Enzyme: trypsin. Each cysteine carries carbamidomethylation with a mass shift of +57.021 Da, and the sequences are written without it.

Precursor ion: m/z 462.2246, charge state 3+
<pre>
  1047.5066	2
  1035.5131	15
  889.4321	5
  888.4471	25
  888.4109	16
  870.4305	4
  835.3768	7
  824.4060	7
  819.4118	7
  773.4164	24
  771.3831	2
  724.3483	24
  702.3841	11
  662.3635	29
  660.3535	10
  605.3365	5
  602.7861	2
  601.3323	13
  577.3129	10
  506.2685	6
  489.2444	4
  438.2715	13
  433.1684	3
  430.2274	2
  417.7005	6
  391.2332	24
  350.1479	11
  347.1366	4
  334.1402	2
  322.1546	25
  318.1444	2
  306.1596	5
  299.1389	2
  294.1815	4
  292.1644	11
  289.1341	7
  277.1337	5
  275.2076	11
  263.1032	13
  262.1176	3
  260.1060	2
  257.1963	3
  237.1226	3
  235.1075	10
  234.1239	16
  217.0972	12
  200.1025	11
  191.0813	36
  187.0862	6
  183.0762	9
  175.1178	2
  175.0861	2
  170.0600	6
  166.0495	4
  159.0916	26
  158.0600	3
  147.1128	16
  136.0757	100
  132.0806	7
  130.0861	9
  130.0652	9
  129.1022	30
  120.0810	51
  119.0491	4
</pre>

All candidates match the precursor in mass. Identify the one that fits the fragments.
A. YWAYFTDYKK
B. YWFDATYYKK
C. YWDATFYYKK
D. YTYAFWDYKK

Option B: YWFDATYYKK.

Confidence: 98%
Matched peaks:
| m/z | ion |
|---|---|
| 147.11 | y1 |
| 275.21 | y2 |
| 438.27 | y3 |
| 601.33 | y4 |
| 702.38 | y5 |
| 773.42 | y6 |
| 888.45 | y7 |
| 1035.51 | y8 |
| 350.15 | b2 |
| 129.10 | y1-H2O |
| 130.09 | y1-NH3 |
| 257.20 | y2-H2O |
| 870.43 | y7-H2O |
| 602.79 | y9-NH3++ |
| 322.15 | a2 |
| 235.11 | internal-FD-CO |
| 263.10 | internal-FD |
| 292.16 | internal-YK |
| 334.14 | internal-FDA |
| 120.08 | imm F |
| 136.08 | imm Y |
| 159.09 | imm W |
Another precursor seems to contribute: AQM[Oxidation]WPFK/2 at m/z 462.23, with b2 200.10, y2 294.18, b3 347.14, y3 391.23, y4 577.31, y5 724.35